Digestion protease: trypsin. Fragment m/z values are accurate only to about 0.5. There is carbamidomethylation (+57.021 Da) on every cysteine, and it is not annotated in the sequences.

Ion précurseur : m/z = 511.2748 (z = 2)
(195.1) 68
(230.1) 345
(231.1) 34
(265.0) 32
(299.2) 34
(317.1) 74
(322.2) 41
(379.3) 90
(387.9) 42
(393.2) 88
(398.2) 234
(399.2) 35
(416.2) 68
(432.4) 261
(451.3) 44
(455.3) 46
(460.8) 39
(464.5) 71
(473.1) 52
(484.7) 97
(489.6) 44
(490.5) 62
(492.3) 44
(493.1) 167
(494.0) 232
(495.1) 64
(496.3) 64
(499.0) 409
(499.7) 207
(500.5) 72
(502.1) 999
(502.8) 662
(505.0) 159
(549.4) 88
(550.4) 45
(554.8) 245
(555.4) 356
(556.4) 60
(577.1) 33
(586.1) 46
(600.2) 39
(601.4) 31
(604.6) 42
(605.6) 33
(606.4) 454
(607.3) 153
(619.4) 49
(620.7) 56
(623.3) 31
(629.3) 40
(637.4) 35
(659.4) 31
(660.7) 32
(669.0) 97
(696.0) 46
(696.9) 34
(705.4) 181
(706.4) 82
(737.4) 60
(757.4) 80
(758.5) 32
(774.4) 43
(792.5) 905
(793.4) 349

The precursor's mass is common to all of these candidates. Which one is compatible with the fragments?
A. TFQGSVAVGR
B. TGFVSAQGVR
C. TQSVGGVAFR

Choice C (TQSVGGVAFR).

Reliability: confident
Marked peaks:
322.2 y2
393.2 y3
492.3 y4
549.4 y5
606.4 y6
705.4 y7
792.5 y8
230.1 b2
317.1 b3
416.2 b4
629.3 b7
774.4 y8-H2O
299.2 b3-H2O
398.2 b4-H2O
455.3 b5-H2O
502.1 p-H2O 2+
607.3 y6 iso1
706.4 y7 iso1
793.4 y8 iso1